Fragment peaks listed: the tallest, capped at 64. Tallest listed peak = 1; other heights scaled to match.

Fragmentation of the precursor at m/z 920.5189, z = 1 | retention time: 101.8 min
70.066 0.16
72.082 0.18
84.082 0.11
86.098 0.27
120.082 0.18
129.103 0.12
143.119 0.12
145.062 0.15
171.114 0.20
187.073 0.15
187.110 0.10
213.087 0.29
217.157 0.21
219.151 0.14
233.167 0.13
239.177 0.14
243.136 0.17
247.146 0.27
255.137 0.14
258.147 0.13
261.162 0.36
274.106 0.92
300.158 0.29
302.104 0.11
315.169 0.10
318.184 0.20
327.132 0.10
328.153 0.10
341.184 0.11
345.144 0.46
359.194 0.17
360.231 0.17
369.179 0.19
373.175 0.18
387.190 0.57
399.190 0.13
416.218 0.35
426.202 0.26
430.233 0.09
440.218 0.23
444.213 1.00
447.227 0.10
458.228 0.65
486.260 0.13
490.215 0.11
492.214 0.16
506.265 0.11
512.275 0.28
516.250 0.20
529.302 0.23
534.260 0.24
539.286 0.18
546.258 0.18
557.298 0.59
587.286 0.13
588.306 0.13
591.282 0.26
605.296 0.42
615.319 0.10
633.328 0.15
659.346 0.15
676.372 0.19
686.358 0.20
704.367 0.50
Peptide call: AVSGEIFVV
Conf.: 0.99
Other contenders: none
Molecular formula: C43H69N9O13
Calculated monoisotopic mass: 919.5015 Da
Error: +11.0 ppm
Share of listed intensity explained: 48%
Backbone bonds with an ion: 6 of 8
Neutral mass: 919.512 Da
Residues whose order the peaks leave open: A1-V2
Peak identities:
b5: 444.213
internal SGE: 274.106
b6: 557.298
internal SGEI: 387.190
b7: 704.367
a5: 416.218
internal GEI: 300.158
Imm-L/I: 86.098
b5-H2O: 426.202
a6: 529.302
y2: 217.157
b2: 171.114
b7-H2O: 686.358
a7: 676.372
b6-H2O: 539.286
internal VSGE: 373.175
Imm-V: 72.082
Imm-F: 120.082
internal IFV: 360.231
b3: 258.147
a2: 143.119
internal GEIF: 447.227
b4: 315.169

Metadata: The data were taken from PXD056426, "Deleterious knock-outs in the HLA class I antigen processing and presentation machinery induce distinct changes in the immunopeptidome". The sample under study is from Homo sapiens. Experimental condition: strain: HAP1; material: cultured cells; extract: HLA class I immunopeptides (W6/32 immunoprecipitation). These peptides were analyzed without prior protease digestion. The instrument was Q Exactive HF, and the fragmentation method was HCD.